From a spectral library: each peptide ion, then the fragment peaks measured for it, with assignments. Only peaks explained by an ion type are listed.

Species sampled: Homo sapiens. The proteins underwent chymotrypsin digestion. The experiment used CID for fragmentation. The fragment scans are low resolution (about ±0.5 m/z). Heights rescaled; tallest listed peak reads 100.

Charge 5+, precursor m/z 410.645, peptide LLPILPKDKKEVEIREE
199.2 (rel. int. 38) (a2)
227.3 (rel. int. 31) (b2)
437.4 (rel. int. 15) (b4)
452.4 (rel. int. 100) (y7^2)
500.9 (rel. int. 97) (y12^3 or b9-H2O^2)
516.5 (rel. int. 21) (y8^2)
Assignment confidence: 0.98

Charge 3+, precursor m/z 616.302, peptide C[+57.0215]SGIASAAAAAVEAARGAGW
205.1 (rel. int. 4) (y1)
244.1 (rel. int. 3) (y2-H2O)
262.1 (rel. int. 21) (y2)
372.2 (rel. int. 4) (y4-H2O)
390.2 (rel. int. 20) (y4)
391.2 (rel. int. 2) (y4+i)
466.2 (rel. int. 3) (b11^2)
515.8 (rel. int. 8) (b12^2)
546.3 (rel. int. 8) (y5)
547.3 (rel. int. 2) (y5+i)
580.4 (rel. int. 8) (b13^2)
600.8 (rel. int. 3) (y13^2)
651.5 (rel. int. 8) (b15^2)
688.3 (rel. int. 3) (y7)
729.3 (rel. int. 47) (b16^2)
758.0 (rel. int. 15) (b17^2)
784.6 (rel. int. 13) (b18-H2O^2)
793.6 (rel. int. 100) (b18^2)
817.3 (rel. int. 5) (y8)
822.1 (rel. int. 22) (b19^2)
931.4 (rel. int. 2) (b11)
Assignment confidence: 0.99